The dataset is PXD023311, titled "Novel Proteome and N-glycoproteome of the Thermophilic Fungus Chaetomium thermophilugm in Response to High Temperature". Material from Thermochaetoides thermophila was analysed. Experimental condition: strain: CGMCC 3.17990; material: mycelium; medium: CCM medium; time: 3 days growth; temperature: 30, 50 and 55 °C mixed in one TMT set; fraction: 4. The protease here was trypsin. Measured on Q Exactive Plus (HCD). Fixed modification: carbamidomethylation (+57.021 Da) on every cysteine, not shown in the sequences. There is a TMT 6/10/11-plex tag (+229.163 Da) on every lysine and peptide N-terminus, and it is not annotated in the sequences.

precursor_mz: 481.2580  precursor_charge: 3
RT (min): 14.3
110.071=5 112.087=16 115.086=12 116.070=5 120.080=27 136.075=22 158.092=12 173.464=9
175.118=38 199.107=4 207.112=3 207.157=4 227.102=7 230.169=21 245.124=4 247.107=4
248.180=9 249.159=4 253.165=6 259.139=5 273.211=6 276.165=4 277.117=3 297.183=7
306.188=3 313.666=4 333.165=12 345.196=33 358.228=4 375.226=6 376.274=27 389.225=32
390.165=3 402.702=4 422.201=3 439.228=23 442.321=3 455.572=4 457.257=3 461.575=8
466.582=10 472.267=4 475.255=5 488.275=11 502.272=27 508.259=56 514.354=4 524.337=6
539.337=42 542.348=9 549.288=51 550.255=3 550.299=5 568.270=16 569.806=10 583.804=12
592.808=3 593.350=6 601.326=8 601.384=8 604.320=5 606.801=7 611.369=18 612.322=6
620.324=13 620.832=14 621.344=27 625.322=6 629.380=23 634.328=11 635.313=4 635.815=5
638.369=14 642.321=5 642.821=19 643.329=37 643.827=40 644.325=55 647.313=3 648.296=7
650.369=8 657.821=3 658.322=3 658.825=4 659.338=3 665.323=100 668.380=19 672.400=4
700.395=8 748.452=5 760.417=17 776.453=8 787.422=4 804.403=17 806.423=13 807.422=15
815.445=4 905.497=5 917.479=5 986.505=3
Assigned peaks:
mz,ion
175.118,y1
276.165,y2
439.228,y3
568.270,y4
665.323,y5
333.165,y5^2+
549.288,y8^2+
345.196,b1
508.259,b2
621.344,b3
389.225,b4^2+
502.272,b6^2+
583.804,b7^2+
634.328,b8^2+
158.092,y1-NH3
259.139,y2-NH3
422.201,y3-NH3
550.255,y4-H2O
647.313,y5-H2O
648.296,y5-NH3
804.403,y6-NH3
402.702,y6-NH3^2+
917.479,y7-NH3
760.417,b4-NH3
986.505,b6-NH3
625.322,b8-H2O^2+
593.350,a3
475.255,parent-H2O^3+
199.107,PE-CO internal
227.102,PE internal
390.165,PEY internal
112.087,immonium R-NH3
136.075,immonium Y
230.169,tag ion
Top candidate: DYLRPEYTR (0.99)
Mods: only the fixed ones
Elemental formula: C62[13C]4H101N16[15N]O19
Mass error: -2.9 ppm
Matched intensity: 48%
Cleavages seen: 8 of 8
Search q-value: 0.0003
Species: Chaetomium thermophilum
Observed mass: 1440.752 Da